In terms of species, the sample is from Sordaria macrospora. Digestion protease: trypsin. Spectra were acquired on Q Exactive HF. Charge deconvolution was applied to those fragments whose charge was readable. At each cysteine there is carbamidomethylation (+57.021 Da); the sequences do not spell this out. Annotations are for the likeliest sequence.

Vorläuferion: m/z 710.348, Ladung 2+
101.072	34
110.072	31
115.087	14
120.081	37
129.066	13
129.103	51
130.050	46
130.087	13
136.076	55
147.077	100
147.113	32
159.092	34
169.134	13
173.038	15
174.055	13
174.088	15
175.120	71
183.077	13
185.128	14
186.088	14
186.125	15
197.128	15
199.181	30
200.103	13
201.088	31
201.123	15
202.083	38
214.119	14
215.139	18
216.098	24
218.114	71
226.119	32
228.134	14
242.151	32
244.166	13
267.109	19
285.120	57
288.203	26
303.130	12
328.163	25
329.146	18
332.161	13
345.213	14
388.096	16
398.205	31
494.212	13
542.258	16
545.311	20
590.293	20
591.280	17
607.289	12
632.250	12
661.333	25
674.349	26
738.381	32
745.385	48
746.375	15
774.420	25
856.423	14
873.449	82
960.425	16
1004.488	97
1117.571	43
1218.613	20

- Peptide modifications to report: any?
  Nope.

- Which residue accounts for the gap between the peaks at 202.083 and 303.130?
  Here the gap is 101.047, a match for threonine (T) with its residue mass of 101.048.

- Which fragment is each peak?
  Imm-Q (101.072), a2 (174.088), y1 (175.120), b2 (202.083), b3-H2O (285.120), y2 (288.203), b3 (303.130), internal-QAE (329.146), b4-H2O (398.205), y4 (545.311), y5 (674.349), y6 (745.385), y7-NH3 (856.423), y7 (873.449), y8 (1004.488), y9 (1117.571), y10 (1218.613)

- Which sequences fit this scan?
  NSTLMQAEQELR
Conf.: 0.99

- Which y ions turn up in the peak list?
  y1, y2, y4, y5, y6, y7, y8, y9 and y10.

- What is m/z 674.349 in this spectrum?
  The ion at m/z 674.349 is y5, corresponding to the last 5 residues (EQELR), charge 1+.